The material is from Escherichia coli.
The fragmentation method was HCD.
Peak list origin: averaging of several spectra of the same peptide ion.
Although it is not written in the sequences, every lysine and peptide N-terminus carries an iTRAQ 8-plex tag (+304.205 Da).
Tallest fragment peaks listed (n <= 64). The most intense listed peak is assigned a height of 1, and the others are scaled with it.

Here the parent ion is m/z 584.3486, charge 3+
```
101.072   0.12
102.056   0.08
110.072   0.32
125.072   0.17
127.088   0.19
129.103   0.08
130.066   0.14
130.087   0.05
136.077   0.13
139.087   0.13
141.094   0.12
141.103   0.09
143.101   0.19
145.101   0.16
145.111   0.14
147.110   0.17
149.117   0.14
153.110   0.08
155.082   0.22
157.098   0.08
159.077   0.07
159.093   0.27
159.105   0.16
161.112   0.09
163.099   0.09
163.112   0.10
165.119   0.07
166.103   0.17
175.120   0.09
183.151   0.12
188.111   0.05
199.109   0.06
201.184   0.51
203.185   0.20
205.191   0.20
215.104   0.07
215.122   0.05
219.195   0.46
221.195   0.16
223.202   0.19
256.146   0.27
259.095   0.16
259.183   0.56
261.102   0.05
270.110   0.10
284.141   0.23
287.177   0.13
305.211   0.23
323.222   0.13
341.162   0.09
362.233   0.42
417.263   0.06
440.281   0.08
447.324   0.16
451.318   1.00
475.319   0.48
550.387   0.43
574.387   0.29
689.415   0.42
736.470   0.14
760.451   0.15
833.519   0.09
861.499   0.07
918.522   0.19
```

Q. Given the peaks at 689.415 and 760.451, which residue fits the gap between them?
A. The match is alanine (A): gap 71.036, residue mass 71.037.

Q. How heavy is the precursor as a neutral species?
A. Result 1750.024 Da; calc: (m/z − 1.00728) × 3.

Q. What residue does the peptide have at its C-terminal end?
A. That is lysine (K).

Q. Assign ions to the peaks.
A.
451.318  y1+ +K
550.387  y2+ +V
736.470  y3+ +W
833.519  y4+ +P
417.263  y4++
362.233  b1+ +G
475.319  b2+ +L
574.387  b3+ +V
689.415  b4+ +N(+0.98)
760.451  b5+ +A
861.499  b6+ +T
918.522  b7+ +G
447.324  a2+
341.162  int(GPW)
159.093  W immonium
305.211  tag ion

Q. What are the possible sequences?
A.
  GLVN(+0.98)ATGPWVK: 99%